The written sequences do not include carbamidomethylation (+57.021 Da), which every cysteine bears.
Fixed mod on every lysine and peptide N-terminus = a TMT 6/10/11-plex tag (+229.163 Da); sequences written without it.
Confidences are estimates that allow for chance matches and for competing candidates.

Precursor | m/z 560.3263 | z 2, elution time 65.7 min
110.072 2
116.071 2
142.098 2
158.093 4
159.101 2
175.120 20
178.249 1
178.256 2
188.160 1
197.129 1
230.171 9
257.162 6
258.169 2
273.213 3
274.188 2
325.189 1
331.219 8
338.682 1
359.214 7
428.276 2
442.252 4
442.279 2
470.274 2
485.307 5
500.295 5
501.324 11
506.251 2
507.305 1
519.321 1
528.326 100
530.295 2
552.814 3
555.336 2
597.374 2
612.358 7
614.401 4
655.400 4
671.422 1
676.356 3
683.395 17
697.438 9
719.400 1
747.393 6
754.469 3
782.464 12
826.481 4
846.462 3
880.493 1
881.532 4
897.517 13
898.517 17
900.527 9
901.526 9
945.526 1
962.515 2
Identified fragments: 175.120 (y(1) +R); 274.188 (y(2) +V); 614.401 (y(6)); 359.214 (b(1) +E); 506.251 (b(2) +M(ox)); 676.356 (b(4) +IG); 747.393 (b(5) +A); 846.462 (b(6) +V); 945.526 (b(7) +V); 158.093 (y(1)-NH3); 257.162 (y(2)-NH3); 597.374 (y(6)-NH3); 697.438 (y(7)-CH4SO); 442.252 (b(2)-CH4SO); 555.336 (b(3)-CH4SO); 612.358 (b(4)-CH4SO); 683.395 (b(5)-CH4SO); 782.464 (b(6)-CH4SO); 881.532 (b(7)-CH4SO); 331.219 (a(1)); 719.400 (a(5)); 528.326 (prec-CH4SO^2+); 230.171 (whole tag)
Peptide matches:
* EM(ox)IGAVVR (prob. 99%)
Modifications: oxidation on M2
Formula: C45[13C]4H87N12[15N]O14S
Intensity explained: 66%
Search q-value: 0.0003
Source protein: Short-chain dehydrogenase/reductase SDR (Dhaf_3341, B8G2K9)
Location: 71-78
Observed mass: 1118.638 Da

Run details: The sample derives from Desulfitobacterium hafniense DCB-2. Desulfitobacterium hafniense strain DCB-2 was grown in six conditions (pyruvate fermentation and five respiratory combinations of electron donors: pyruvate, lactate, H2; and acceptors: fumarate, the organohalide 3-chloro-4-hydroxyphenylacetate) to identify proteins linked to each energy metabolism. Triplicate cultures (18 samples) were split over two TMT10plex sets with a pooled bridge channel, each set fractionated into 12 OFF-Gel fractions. Conditions of this sample: strain: DCB-2; material: cells; extract: OFF-Gel peptide fraction; fraction: 03. The proteins were cleaved with trypsin. Spectra were acquired by HCD fragmentation; the instrument was Orbitrap Fusion Lumos.